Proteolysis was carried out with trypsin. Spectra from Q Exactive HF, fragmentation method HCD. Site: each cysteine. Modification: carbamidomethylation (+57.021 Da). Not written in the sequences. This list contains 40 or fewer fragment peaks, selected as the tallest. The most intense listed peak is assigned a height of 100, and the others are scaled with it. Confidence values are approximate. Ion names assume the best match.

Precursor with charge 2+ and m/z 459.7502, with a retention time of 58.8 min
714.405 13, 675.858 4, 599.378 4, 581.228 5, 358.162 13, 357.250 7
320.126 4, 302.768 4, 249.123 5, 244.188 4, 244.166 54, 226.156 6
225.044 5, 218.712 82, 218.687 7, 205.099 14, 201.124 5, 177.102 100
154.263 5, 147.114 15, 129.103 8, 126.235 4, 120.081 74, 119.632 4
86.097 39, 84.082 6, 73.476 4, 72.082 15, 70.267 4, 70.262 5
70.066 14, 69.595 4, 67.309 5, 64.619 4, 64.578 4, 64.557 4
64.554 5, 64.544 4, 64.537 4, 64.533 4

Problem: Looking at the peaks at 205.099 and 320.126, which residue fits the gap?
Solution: Between the peaks lies a gap of 115.027, matching aspartate (D), for which the residue mass is 115.027.

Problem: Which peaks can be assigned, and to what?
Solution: {"177.10": "a2+", "120.08": "imm(F)", "244.17": "y2+", "86.10": "imm(L/I)", "147.11": "y1+", "205.10": "b2+", "70.07": "imm(P)", "714.41": "y6+", "358.16": "internal DLE", "129.10": "y1-H2O+", "357.25": "y3+", "84.08": "imm(K-NH3)", "226.16": "y2-H2O+", "599.38": "y5+", "320.13": "b3+"}

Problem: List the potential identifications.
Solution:
* GFDLELPK (confidence 99%)

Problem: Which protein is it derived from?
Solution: Osiris 20 (Osi20, Q9VI07), residues 125 to 132.

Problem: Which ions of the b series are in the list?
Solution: b2 and b3.

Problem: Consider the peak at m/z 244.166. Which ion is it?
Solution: m/z 244.166 represents y2+, namely the last 2 residues (PK), charge 1+.

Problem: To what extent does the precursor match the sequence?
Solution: The expected m/z is 459.7502, making the error 0.0 ppm.